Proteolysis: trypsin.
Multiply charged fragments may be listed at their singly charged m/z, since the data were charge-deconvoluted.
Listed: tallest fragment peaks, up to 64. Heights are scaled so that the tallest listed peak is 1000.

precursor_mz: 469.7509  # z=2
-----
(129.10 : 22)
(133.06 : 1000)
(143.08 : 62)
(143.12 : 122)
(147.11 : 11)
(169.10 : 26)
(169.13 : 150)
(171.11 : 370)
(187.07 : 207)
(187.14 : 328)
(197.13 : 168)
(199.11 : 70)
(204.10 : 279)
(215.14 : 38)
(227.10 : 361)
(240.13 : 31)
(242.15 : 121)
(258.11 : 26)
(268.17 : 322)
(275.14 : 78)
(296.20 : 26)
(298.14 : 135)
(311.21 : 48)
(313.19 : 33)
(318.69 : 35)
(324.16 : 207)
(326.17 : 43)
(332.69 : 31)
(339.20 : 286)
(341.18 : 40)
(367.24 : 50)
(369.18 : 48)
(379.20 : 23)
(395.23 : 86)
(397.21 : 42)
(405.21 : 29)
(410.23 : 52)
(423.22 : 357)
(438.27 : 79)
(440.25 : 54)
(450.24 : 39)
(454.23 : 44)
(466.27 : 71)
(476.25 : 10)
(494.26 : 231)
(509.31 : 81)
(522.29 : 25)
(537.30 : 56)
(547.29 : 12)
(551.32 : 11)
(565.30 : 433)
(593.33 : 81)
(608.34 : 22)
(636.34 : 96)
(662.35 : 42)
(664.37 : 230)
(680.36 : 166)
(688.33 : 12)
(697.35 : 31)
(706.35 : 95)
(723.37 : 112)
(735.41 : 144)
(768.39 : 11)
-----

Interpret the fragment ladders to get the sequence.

Taking the precursor at m/z 469.7509 with its charge of 2+, we get a neutral mass of 937.487 Da.

y series, read from the C-terminus, beginning at water plus a proton (19.018):
y1 133.06: +114.04 = N
y2 204.10: +71.04 = A
y3 275.14: +71.04 = A
y? 697.35: +422.21 = unidentified residues
y? 768.39: +71.04 = A
How far from the last y ion to MH+? 170.10 = a gap that may be A + V, or G + L/I (this step gives no order)

We read the b series from the N-terminus, starting from a proton (1.007):
b2 171.11: +170.10 = a gap that may be A + V, or G + L/I (this step gives no order)
b3 242.15: +71.04 = A
b4 339.20: +97.05 = P
b6 565.30: +226.10 = a gap that may be E + P (this step gives no order)
b7 664.37: +99.07 = V
b8 735.41: +71.04 = A
What is left from the last b ion to MH+ less water: 185.07 = a gap that may be A + N, or G + Q (this step gives no order)

The steps fix {170.10}AP{226.10}VAAN, where a mass stands for residues that they leave open.

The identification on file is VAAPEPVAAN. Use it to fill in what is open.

VA accounts for the 170.10 gap (calc. 170.106).
EP accounts for the 226.10 gap (calc. 226.095).
Calculated mass 937.487 Da; observed 937.487 Da.

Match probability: 0.99
Marked peaks: 133.06: y1+, 143.08: internal AA, 143.12: a2+, 169.10: internal AP, 169.13: internal PV-CO, 171.11: b2+, 187.07: y2-NH3+, 197.13: internal PV, 199.11: internal PE-CO, 204.10: y2+, 227.10: internal PE, 240.13: internal AAP, 242.15: b3+, 258.11: y3-NH3+, 268.17: internal PVA, 275.14: y3+, 298.14: internal APE, 311.21: a4+, 324.16: internal PEP, 326.17: internal EPV, 339.20: b4+, 369.18: internal AAPE, 397.21: internal EPVA, 423.22: internal PEPV, 450.24: b5-H2O+, 454.23: y5-NH3+, 494.26: internal PEPVA, 537.30: a6+, 547.29: b6-H2O+, 565.30: b6+, 664.37: b7+, 697.35: y7+, 735.41: b8+, 768.39: y8+